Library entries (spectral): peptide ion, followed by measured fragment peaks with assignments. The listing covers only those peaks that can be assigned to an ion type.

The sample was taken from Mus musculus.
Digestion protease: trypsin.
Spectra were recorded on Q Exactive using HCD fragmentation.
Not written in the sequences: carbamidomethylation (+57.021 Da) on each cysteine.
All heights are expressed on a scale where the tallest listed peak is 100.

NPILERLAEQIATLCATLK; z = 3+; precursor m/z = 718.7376
173.092=8% [int. AT]
184.108=11% [a2]
195.077=9% [b2-NH3]
212.104=10% [b2]
242.149=9% [int. QI]
260.196=12% [y2]
307.176=9% [b3-H2O]
308.159=32% [b3-NH3]
325.187=41% [b3]
361.245=10% [y3]
421.240=11% [b4-NH3]
432.277=14% [y4]
518.792=16% [b9^2]
582.819=26% [b10^2]
592.312=33% [y5]
705.397=30% [y6]
707.389=15% [y13-H2O^2]
794.452=12% [y14^2]
806.440=62% [y7]
836.502=14% [b7]
859.473=30% [y8-H2O]
877.478=100% [y8]
907.006=19% [y16-NH3^2]
915.517=66% [y16^2]
972.050=22% [y17^2]
972.551=38% [y9-H2O]
990.563=32% [y9]
1036.576=28% [b9]
1147.602=22% [b10-NH3]
1164.628=28% [b10]
Posterior probability: 0.99

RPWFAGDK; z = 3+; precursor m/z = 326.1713
70.066=23% [imm(P)]
84.081=35% [imm(K-NH3)]
101.108=4% [imm(K)]
112.087=6% [imm(R-NH3)]
120.081=100% [imm(F)]
129.102=40% [y1-H2O]
130.086=32% [y1-NH3]
147.113=55% [y1]
159.092=29% [imm(W)]
187.087=3% [y4-NH3^2]
211.619=13% [b3-H2O^2]
237.134=5% [b2-NH3]
254.161=85% [b2]
262.139=17% [y2]
319.161=39% [y3]
353.663=7% [y6-NH3^2]
390.198=45% [y4]
412.246=4% [a3]
422.230=9% [b3-H2O]
440.240=20% [b3]
537.261=14% [y5]
559.312=7% [a4]
587.311=9% [b4]
Posterior probability: 0.99

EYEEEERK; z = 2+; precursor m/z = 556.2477
84.045=18% [imm(E-H2O)]
84.081=16% [imm(K-NH3)]
102.055=53% [a1]
129.102=9% [y1-H2O]
130.086=7% [y1-NH3]
136.076=35% [imm(Y)]
147.113=14% [y1]
241.082=11% [int. EE-H2O]
259.092=12% [int. EE]
265.118=77% [a2]
275.103=23% [b2-H2O]
293.113=15% [b2]
303.214=15% [y2]
336.670=6% [y5-H2O^2]
345.675=5% [y5^2]
370.125=3% [int. EEE-H2O]
388.135=3% [int. EEE]
401.191=23% [y6-H2O^2]
404.143=8% [b3-H2O]
410.198=11% [y6^2]
422.155=3% [b3]
432.258=19% [y3]
491.727=15% [y7^2]
543.285=5% [y4-H2O]
544.235=4% [int. EEER]
547.244=100% [p-H2O^2]
561.298=26% [y4]
672.331=7% [y5-H2O]
690.341=36% [y5]
801.373=9% [y6-H2O]
819.384=41% [y6]
965.376=4% [b7]
Posterior probability: 0.99

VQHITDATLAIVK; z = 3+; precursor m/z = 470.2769
101.071=15% [imm(Q)]
110.072=100% [imm(H)]
129.102=99% [y1-H2O]
130.086=42% [y1-NH3]
147.113=94% [y1]
246.180=64% [y2]
298.212=21% [int. LAI]
365.192=24% [b3]
430.302=67% [y4]
478.271=21% [b4]
543.382=32% [y5]
644.428=25% [y6]
694.355=27% [b6]
Posterior probability: 0.99